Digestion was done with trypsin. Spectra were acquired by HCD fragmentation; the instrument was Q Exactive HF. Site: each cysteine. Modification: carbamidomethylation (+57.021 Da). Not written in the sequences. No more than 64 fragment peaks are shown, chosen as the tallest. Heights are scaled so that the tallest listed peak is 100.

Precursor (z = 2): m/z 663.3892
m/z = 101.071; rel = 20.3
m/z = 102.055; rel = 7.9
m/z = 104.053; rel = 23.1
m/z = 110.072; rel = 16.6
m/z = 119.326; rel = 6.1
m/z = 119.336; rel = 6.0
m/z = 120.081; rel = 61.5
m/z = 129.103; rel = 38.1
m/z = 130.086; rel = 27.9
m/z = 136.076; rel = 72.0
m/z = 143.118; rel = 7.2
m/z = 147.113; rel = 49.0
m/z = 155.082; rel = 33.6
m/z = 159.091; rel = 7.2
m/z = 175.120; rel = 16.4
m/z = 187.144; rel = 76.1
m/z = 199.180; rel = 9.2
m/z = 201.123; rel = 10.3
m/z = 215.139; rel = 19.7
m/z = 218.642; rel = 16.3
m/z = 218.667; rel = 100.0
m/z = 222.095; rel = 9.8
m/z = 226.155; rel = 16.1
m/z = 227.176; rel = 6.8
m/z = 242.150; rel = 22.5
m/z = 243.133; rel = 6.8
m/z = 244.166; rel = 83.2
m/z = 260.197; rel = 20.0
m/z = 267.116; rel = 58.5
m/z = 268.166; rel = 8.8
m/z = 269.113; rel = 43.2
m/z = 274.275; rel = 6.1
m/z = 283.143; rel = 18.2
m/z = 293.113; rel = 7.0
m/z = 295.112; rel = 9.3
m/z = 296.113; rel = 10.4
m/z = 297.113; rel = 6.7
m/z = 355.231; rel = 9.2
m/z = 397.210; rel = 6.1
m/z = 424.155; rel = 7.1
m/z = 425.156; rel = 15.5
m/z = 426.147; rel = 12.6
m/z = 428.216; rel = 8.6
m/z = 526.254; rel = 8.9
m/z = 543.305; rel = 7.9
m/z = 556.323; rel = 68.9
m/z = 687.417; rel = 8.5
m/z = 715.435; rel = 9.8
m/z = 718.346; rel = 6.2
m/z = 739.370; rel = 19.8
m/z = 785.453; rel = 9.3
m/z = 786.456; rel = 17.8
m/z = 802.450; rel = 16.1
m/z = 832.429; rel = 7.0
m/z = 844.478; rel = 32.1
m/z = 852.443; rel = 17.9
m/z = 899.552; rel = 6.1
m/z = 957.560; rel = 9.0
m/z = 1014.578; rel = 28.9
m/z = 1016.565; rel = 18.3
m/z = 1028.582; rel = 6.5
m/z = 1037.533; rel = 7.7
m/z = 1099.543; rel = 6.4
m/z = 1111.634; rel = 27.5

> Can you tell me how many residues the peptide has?
12 residues long.

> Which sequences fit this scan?
1) TIPGIEEVNIIK | 99%

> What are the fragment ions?
mz,ion
147.113,y1
260.197,y2
715.435,y6
844.478,y7
957.560,y8
1014.578,y9
1111.634,y10
556.323,y10++
215.139,b2
129.103,y1-H2O
130.086,y1-NH3
187.144,a2
268.166,internal-IPG
397.210,internal-PGIE
526.254,internal-PGIEE
102.055,imm. E

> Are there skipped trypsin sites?
It has none.

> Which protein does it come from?
Transcription factor BTF3 (uncNacbeta, Q9VPR2), residues 50 to 61; it is shared, with other genes numbering 1.

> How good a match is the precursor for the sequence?
Calculated m/z: 663.3874; error: +2.7 ppm.